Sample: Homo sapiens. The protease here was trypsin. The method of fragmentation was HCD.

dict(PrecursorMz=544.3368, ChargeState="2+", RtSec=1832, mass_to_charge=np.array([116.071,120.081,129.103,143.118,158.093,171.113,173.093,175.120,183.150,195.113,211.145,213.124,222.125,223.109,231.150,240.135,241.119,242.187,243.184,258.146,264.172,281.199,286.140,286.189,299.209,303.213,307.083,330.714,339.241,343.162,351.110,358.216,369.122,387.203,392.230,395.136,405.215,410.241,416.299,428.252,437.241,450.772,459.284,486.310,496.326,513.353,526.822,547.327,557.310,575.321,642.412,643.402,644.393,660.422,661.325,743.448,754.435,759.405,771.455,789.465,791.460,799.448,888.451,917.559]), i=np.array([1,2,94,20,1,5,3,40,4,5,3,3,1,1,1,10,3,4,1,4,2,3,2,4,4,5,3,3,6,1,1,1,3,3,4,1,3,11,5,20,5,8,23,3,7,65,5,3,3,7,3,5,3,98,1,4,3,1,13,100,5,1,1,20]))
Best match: GLKEFPIKR
Conf.: 0.99
Lower-ranked matches: none in contention
Mods: none
Theoretical neutral mass: 1086.6550 Da
Error: +3.8 ppm
Matched intensity: 75%
Bonds covered: 7 of 8
Protein: Protein-arginine deiminase type-4 (PADI4, Q9UM07)
Taxon: Homo sapiens
Measured neutral mass: 1086.659 Da
Peak annotations: 120.081 is immonium F, 143.118 is a2, 158.093 is y1-NH3, 171.113 is b2, 175.120 is y1, 183.150 is PI-CO internal, 211.145 is PI internal, 240.135 is KE-H2O internal, 242.187 is LK internal, 258.146 is KE internal, 281.199 is b3-H2O, 286.189 is y2-NH3, 299.209 is b3, 303.213 is y2, 330.714 is y5 2+, 339.241 is PIK internal, 358.216 is FPI internal, 387.203 is KEF-H2O internal, 405.215 is KEF internal, 410.241 is b4-H2O, 416.299 is y3, 428.252 is b4, 450.772 is y7-NH3 2+, 459.284 is y7 2+, 486.310 is FPIK internal, 496.326 is y4-NH3, 513.353 is y4, 547.327 is a5, 557.310 is b5-H2O, 575.321 is b5, 660.422 is y5, 771.455 is y6-H2O, 789.465 is y6, 917.559 is y7